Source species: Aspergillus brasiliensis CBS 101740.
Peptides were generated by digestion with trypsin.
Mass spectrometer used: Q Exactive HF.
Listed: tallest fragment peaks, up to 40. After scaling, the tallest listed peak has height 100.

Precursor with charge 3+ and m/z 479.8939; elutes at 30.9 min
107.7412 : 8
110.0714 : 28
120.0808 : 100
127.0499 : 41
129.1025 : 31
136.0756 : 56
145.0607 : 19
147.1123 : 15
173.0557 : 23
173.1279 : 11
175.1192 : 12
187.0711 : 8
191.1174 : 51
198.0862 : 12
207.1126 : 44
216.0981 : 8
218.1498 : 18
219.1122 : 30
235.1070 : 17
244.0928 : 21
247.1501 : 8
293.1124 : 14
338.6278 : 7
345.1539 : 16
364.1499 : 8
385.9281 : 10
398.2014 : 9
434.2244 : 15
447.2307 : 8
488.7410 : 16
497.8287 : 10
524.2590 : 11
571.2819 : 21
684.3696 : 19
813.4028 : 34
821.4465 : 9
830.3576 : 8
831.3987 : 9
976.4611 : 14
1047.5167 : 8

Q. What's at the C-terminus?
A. Lysine, i.e. K.

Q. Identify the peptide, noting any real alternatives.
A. GDAFAYEIHSEAK
Confidence: 0.99

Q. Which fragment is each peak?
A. 110.0714 imm(H), 120.0808 imm(F), 129.1025 y1-H2O, 136.0756 imm(Y), 145.0607 a2, 147.1123 y1, 173.0557 b2, 187.0711 int. DA, 191.1174 int. AF-CO, 207.1126 int. AY-CO, 216.0981 a3, 218.1498 y2, 219.1122 int. AF, 235.1070 int. AY, 244.0928 b3, 293.1124 int. YE, 364.1499 int. AYE, 398.2014 y7-H2O++, 434.2244 y4, 488.7410 y8++, 524.2590 y9++, 571.2819 y5, 684.3696 y6, 813.4028 y7, 976.4611 y8, 1047.5167 y9